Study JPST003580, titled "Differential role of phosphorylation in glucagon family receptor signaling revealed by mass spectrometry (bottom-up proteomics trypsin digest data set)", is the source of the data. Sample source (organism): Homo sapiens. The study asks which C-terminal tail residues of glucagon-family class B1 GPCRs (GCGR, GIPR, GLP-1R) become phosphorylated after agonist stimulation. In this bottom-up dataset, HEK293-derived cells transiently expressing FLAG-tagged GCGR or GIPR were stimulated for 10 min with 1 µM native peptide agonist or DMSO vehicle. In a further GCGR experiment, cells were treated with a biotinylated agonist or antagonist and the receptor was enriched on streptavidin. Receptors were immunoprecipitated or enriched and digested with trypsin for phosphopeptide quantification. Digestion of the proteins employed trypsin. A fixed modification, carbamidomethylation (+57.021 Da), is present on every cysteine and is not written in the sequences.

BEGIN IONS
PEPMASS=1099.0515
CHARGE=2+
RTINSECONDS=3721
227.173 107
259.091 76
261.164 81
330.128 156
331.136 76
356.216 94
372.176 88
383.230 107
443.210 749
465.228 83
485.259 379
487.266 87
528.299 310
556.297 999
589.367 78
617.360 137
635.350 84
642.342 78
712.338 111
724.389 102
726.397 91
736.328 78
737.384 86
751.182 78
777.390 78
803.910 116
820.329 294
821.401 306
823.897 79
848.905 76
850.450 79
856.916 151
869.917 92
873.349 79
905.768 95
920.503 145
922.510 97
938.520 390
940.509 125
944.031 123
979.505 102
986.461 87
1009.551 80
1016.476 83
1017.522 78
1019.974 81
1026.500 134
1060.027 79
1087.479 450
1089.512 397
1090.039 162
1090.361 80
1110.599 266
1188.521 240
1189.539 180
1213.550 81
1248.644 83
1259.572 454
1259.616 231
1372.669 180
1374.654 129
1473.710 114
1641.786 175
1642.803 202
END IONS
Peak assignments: 820.33 is y6+, 1087.48 is y9+ +PAV, 1188.52 is y10+ +T, 1259.57 is y11+ +A, 1372.67 is y12+ +I, 1473.71 is y13+ +T, 1641.79 is y15+ +PA, 821.40 is y15++, 856.92 is y16++ +A, 227.17 is b2+ +II, 356.22 is b3+ +E, 485.26 is b4+ +E, 556.30 is b5+ +A, 724.39 is b7+ +PA, 938.52 is b9+ +TI, 1009.55 is b10+ +A, 1110.60 is b11+ +T, 259.09 is y2-NH3+, 635.35 is b6-H2O+, 920.50 is b9-H2O+, 528.30 is a5+, 1090.04 is prec-H2O++, 330.13 is internal EEA, 372.18 is internal IEE, 383.23 is internal PATI, 443.21 is internal IEEA, 1642.80 is y15+ isotope
Potential peptides:
  IIEEAPATIATPAVFEHMEQ, probability 0.99
Elemental formula: C98H153N23O32S
Calculated monoisotopic mass: 2196.0773 Da
Error: +5.1 ppm
Matched intensity: 64%
Bond coverage: 10 of 19
Source protein: Acetyl-CoA carboxylase 1 (ACACA, Q13085)
Location: 387-406
Taxon: Homo sapiens